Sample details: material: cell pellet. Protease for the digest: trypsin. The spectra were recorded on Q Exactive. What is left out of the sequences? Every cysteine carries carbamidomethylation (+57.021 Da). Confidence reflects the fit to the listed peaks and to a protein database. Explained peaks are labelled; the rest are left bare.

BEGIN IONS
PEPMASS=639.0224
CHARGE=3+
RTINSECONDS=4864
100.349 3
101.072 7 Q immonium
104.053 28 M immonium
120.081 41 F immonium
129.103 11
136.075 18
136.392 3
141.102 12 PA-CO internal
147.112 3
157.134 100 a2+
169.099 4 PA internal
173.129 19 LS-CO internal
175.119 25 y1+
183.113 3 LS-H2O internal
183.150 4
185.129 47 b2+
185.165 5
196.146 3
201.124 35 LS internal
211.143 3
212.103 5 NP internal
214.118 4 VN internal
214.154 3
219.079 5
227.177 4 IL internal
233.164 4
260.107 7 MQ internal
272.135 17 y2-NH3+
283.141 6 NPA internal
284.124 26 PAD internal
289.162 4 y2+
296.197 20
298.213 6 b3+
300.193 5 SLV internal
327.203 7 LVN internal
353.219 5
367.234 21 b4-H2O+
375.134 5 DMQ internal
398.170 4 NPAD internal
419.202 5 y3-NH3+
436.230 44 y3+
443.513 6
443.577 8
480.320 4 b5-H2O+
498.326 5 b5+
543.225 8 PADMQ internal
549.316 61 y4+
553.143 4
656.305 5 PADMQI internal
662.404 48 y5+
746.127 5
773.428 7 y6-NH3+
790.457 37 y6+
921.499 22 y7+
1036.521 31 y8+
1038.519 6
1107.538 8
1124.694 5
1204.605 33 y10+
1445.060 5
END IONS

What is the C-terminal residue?
Arginine, symbol R.

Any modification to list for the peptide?
Nope.

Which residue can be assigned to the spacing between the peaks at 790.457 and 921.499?
gap=131.042; residue=methionine (M); residue mass=131.040

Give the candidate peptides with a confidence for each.
AILSLVNPADMQILFNR
How sure: almost certain

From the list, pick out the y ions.
y1, y2, y3, y4, y5, y6, y7, y8 and y10.

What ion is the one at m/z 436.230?
The m/z 436.230 peak is y3+, meaning the last 3 residues (FNR), charge 1+.

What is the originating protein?
ParB/RepB/Spo0J family partition protein (parB, A0A0B7GWC7, Treponema phagedenis), residues 196 to 212.